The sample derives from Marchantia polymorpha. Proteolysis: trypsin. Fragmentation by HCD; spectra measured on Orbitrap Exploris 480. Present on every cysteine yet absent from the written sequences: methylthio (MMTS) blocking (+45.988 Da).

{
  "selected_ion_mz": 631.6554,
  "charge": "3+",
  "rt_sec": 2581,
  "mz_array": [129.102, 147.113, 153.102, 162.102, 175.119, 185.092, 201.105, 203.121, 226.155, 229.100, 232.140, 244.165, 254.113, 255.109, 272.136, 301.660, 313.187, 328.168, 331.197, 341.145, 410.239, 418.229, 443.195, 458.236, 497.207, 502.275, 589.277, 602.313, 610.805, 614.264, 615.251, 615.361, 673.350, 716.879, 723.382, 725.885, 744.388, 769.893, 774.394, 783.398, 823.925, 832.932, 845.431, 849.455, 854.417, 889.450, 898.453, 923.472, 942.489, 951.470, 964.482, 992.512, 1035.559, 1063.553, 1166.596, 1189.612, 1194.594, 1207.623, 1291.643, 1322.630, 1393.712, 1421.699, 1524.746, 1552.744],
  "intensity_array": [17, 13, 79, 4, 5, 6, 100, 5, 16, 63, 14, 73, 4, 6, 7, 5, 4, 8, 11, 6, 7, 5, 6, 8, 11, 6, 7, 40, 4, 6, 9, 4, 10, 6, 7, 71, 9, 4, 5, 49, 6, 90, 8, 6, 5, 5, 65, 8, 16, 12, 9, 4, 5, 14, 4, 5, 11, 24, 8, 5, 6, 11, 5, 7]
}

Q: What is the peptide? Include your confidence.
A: PMVDSRPPAPTAAPSSSPK - secure, 99%

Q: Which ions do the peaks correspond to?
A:
201.11 → a2
832.93 → y17++
244.17 → y2
725.89 → y15++
898.45 → y18++
229.10 → b2
783.40 → y16++
602.31 → y6
1207.62 → y13
129.10 → y1-H2O
226.16 → y2-H2O
942.49 → y10
147.11 → y1
951.47 → b9
331.20 → y3
673.35 → y7
744.39 → y8
923.47 → a9
458.24 → int. VDSR
328.17 → b3
845.43 → y9
1291.64 → b13
443.20 → b4
185.09 → int. PS
716.88 → y15-H2O++
823.93 → y17-H2O++
301.66 → y6++
774.39 → y16-H2O++
889.45 → y18-H2O++
1189.61 → y13-H2O
418.23 → y4
313.19 → y3-H2O
610.81 → b12++

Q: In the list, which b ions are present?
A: b2, b3, b4, b9, b12 and b13.

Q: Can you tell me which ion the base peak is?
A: The annotation at m/z 201.105 is a2, which stands for the first 2 residues (PM), charge 1+, minus CO.

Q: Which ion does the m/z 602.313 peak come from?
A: At m/z 602.313: y6, corresponding to the last 6 residues (PSSSPK), charge 1+.